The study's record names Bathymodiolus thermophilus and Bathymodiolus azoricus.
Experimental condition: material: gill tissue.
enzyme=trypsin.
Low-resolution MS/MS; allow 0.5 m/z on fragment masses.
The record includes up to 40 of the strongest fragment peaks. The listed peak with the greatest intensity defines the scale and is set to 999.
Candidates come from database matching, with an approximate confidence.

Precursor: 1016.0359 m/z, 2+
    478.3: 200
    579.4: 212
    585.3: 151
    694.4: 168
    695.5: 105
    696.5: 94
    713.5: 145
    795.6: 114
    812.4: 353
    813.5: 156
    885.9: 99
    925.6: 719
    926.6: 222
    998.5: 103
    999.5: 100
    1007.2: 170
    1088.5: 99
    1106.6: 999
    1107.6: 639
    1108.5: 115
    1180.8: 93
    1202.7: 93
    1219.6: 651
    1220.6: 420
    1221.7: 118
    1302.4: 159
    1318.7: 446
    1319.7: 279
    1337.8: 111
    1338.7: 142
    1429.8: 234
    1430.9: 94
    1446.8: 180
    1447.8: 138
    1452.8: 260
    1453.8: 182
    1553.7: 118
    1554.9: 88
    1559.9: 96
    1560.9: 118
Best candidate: KDDIIQVISPIDDTPAYK
Est. probability: 90%
Elemental formula: C91H147N21O31
Calculated monoisotopic mass: 2030.0572 Da
Share of listed intensity explained: 82%
Bond coverage: 8 of 17
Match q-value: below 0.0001
Precursor neutral mass: 2030.057 Da
What each peak is:
    478.3: 200 "y4"
    579.4: 212 "y5"
    585.3: 151 "b5"
    694.4: 168 "y6"
    695.5: 105 "none"
    696.5: 94 "none"
    713.5: 145 "b6"
    795.6: 114 "none"
    812.4: 353 "b7"
    813.5: 156 "b7 isotope"
    885.9: 99 "none"
    925.6: 719 "b8"
    926.6: 222 "b8 isotope"
    998.5: 103 "none"
    999.5: 100 "none"
    1007.2: 170 "p-H2O++"
    1088.5: 99 "y10-H2O"
    1106.6: 999 "y10"
    1107.6: 639 "y10 isotope"
    1108.5: 115 "none"
    1180.8: 93 "none"
    1202.7: 93 "y11-NH3"
    1219.6: 651 "y11"
    1220.6: 420 "y11 isotope"
    1221.7: 118 "none"
    1302.4: 159 "none"
    1318.7: 446 "y12"
    1319.7: 279 "none"
    1337.8: 111 "b12"
    1338.7: 142 "none"
    1429.8: 234 "y13-NH3"
    1430.9: 94 "y13-NH3 isotope"
    1446.8: 180 "y13"
    1447.8: 138 "y13 isotope"
    1452.8: 260 "b13"
    1453.8: 182 "b13 isotope"
    1553.7: 118 "b14"
    1554.9: 88 "b14 isotope"
    1559.9: 96 "y14"
    1560.9: 118 "none"